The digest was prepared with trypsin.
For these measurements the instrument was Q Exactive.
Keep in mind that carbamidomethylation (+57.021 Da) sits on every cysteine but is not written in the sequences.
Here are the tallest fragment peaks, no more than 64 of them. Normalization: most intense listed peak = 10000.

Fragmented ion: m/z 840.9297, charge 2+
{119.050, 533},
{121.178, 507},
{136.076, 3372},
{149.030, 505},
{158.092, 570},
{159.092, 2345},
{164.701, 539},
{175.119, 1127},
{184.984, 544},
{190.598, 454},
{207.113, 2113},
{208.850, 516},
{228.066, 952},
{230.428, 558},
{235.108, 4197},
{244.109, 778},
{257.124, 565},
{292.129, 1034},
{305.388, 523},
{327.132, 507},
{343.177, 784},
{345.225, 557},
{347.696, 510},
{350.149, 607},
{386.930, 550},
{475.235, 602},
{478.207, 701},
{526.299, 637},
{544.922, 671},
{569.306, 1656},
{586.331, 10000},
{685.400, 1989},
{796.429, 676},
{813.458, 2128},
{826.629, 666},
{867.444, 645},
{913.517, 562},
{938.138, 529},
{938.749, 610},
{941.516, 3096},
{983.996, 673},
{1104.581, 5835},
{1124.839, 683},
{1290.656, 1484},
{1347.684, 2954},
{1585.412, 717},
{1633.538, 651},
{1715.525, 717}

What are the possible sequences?
YAVGWYQQVPGSGLR, 0.99

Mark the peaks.
136.076 -> immonium Y; 158.092 -> y1-NH3; 159.092 -> immonium W; 175.119 -> y1; 207.113 -> a2; 235.108 -> b2; 244.109 -> int. GW; 257.124 -> int. QQ; 292.129 -> int. YQ; 343.177 -> int. VGW; 345.225 -> y3; 350.149 -> int. WY; 478.207 -> int. WYQ; 569.306 -> y6-NH3; 586.331 -> y6; 685.400 -> y7; 796.429 -> y8-NH3; 813.458 -> y8; 941.516 -> y9; 1104.581 -> y10; 1290.656 -> y11; 1347.684 -> y12

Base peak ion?
m/z 586.331 is y6: the last 6 residues (PGSGLR), charge 1+.